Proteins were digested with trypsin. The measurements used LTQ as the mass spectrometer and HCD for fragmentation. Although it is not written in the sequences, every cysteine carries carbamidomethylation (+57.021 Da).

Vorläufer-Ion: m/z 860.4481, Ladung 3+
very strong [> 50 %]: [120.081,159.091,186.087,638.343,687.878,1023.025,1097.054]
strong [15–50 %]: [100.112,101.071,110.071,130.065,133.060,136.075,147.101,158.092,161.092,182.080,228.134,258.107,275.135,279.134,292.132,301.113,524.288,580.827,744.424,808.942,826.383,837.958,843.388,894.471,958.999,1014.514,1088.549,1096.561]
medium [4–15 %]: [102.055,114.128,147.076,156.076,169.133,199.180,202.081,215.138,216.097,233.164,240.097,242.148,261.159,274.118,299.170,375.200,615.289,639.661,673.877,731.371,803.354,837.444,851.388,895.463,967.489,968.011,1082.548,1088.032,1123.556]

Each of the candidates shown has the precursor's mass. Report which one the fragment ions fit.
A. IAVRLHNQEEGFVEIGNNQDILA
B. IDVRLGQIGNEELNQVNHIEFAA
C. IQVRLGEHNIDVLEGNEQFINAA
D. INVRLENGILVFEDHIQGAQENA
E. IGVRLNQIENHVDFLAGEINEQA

The answer is C.

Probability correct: 99%
Ions assigned: 120.081: immonium F; 186.087: internal-NA; 638.343: b11++; 1023.025: b18++; 1097.054: b19++ iso1; 687.878: b12++; 808.942: b14++; 524.288: b9++; 275.135: y3+; 101.071: immonium Q; 744.424: b13++; 1096.561: b19++; 958.999: b17++; 110.071: immonium H; 228.134: internal-QV; 158.092: internal-NA-CO; 894.471: b16++; 258.107: y3-NH3+; 161.092: y2+; 1014.514: b18-NH3++; 301.113: internal-EGN; 580.827: b10++; 233.164: internal-FI-CO; 102.055: immonium E; 299.170: internal-INA; 242.148: b2+; 837.444: b15++; 375.200: internal-FIN; 261.159: internal-FI